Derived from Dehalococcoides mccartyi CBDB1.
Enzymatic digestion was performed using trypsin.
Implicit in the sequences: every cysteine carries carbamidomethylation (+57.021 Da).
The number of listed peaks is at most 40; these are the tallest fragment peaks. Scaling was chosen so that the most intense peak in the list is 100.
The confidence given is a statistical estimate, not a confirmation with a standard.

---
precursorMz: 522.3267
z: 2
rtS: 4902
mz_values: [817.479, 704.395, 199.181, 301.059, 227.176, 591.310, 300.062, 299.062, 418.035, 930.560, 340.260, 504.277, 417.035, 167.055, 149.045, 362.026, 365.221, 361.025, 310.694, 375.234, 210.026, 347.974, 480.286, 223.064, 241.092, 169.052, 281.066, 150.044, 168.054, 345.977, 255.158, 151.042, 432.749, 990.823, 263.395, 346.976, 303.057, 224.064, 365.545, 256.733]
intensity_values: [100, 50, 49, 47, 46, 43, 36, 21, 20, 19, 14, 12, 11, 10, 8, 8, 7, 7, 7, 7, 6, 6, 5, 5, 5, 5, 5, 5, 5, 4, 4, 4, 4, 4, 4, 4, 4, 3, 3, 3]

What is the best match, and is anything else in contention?
* ILLLSELSR | very strong, 99%

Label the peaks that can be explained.
y3 375.234
y4 504.277
y5 591.310
y6 704.395
y7 817.479
y8 930.560
b2 227.176
b3 340.260
a2 199.181

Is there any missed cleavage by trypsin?
It has none.

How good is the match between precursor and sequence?
m/z calculated: 522.3266. Resulting error: +0.2 ppm.

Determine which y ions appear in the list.
y3, y4, y5, y6, y7 and y8.